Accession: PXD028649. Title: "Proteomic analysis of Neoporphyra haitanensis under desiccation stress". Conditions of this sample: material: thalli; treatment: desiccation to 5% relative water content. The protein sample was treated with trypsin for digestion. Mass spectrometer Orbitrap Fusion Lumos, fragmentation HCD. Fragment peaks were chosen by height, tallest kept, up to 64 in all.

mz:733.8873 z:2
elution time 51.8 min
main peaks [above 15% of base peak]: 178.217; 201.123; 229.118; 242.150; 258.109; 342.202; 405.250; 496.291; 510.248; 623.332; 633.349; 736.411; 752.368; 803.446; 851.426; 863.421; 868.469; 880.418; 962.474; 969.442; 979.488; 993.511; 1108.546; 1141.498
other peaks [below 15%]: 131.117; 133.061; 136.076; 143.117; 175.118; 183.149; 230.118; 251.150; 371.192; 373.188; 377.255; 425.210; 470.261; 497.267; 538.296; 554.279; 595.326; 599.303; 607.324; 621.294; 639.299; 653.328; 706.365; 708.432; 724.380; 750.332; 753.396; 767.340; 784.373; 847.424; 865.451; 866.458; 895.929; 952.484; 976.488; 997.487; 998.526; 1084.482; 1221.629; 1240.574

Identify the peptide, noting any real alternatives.
1. DIIQEPFQHLIN (high, 99%)

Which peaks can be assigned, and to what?
201.12 → a2
229.12 → b2
868.47 → y7
623.33 → int(PFQHL)
736.41 → int(PFQHLI)
1108.55 → b9
510.25 → int(PFQH)
342.20 → b3
496.29 → y4
133.06 → y1
371.19 → int(IQE)
373.19 → int(PFQ)
599.30 → b5
1221.63 → b10
554.28 → y9-H2O 2+
607.32 → y5-NH3
470.26 → b4